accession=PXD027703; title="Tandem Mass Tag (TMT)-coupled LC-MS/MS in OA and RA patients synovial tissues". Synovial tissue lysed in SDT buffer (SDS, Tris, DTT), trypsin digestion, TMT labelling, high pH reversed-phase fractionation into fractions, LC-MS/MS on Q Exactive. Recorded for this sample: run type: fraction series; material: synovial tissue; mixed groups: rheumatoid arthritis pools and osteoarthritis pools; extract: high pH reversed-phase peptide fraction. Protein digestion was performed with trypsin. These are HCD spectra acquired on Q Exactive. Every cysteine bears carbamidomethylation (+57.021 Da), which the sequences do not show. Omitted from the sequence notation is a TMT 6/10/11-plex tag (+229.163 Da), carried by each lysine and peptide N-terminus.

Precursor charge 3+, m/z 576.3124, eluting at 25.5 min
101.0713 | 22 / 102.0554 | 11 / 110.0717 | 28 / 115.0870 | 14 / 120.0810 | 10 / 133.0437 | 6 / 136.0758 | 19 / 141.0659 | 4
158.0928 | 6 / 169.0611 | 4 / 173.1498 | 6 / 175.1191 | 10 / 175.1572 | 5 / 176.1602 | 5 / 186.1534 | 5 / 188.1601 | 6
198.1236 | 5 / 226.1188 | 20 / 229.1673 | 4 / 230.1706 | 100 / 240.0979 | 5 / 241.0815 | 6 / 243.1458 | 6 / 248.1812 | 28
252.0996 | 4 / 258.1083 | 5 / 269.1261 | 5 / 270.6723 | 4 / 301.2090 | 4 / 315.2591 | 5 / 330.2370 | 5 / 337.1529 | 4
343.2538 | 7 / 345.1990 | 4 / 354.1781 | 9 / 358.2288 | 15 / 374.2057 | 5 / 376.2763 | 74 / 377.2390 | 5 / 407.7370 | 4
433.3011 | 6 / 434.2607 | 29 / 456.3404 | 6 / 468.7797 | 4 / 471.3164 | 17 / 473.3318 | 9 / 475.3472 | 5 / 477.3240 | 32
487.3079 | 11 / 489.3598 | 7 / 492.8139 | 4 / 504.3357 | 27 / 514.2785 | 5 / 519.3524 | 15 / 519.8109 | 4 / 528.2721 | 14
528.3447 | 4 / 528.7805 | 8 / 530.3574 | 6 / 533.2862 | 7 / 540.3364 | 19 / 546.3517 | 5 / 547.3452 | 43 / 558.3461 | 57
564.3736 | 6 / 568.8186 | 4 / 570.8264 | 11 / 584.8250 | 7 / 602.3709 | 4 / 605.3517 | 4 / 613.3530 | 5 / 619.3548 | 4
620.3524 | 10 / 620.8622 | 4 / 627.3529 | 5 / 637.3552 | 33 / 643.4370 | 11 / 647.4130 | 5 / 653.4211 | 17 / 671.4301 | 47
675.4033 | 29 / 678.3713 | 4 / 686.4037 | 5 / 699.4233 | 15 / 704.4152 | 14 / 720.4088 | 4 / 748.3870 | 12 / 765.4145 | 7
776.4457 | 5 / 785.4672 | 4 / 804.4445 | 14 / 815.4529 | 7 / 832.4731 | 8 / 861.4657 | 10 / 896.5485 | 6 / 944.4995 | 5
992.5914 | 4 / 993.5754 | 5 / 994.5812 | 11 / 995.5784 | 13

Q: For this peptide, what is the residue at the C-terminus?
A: K = lysine.

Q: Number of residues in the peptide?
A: Residue count: 11.

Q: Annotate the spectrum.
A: 101.0713 [imm(Q)], 102.0554 [imm(E)], 120.0810 [imm(F)], 133.0437 [imm(C(cam))], 230.1706 [whole tag], 374.2057 [y_4-H2O++], 376.2763 [y_1], 377.2390 [b_1], 434.2607 [b_2], 477.3240 [y_2], 519.3524 [a_3], 547.3452 [b_3], 637.3552 [y_3], 647.4130 [a_4], 675.4033 [b_4], 748.3870 [y_4-NH3], 765.4145 [y_4], 776.4457 [a_5], 804.4445 [b_5], 861.4657 [b_6], 944.4995 [b_7-H2O]

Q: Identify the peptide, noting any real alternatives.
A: {"FGIQEGTQCTK": "99%"}

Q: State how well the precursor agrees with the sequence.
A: Against the calculated m/z of 576.3115, the error is +1.6 ppm.